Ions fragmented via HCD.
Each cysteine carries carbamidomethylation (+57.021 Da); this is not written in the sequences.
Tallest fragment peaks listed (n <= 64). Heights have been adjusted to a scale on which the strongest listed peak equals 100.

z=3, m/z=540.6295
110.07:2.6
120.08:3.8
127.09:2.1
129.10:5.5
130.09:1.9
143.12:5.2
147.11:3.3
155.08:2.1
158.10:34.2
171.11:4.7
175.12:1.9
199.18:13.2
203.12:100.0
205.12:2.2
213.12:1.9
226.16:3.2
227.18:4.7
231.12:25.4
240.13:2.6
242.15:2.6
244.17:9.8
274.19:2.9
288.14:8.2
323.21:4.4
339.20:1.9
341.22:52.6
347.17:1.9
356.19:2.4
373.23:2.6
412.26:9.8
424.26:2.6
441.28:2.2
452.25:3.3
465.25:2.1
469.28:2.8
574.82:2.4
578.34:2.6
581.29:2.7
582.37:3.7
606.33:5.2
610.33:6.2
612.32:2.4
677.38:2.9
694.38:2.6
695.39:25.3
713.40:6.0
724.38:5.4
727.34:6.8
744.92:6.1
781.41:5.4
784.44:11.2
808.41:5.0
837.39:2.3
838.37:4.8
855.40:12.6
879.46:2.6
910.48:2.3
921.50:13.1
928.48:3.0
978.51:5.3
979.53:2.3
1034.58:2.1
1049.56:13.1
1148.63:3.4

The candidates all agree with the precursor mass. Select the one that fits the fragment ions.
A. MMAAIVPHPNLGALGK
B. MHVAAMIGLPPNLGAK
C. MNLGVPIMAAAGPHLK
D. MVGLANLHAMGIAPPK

Answer: D, MVGLANLHAMGIAPPK.

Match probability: 0.99
Peak identities: 203.12 [a_2], 341.22 [y_3], 231.12 [b_2], 695.39 [y_14++], 921.50 [y_9], 784.44 [y_8], 412.26 [y_4], 244.17 [y_2], 288.14 [b_3], 610.33 [y_12++], 744.92 [y_15++], 713.40 [y_7], 129.10 [y_1-H2O], 171.11 [y_3++], 323.21 [y_3-H2O], 582.37 [y_6], 1148.63 [y_11], 147.11 [y_1], 226.16 [y_2-H2O], 242.15 [internal GLA], 110.07 [imm H], 574.82 [y_11++], 356.19 [internal GLAN], 1034.58 [y_10], 130.09 [y_1-NH3], 339.20 [internal GIAP]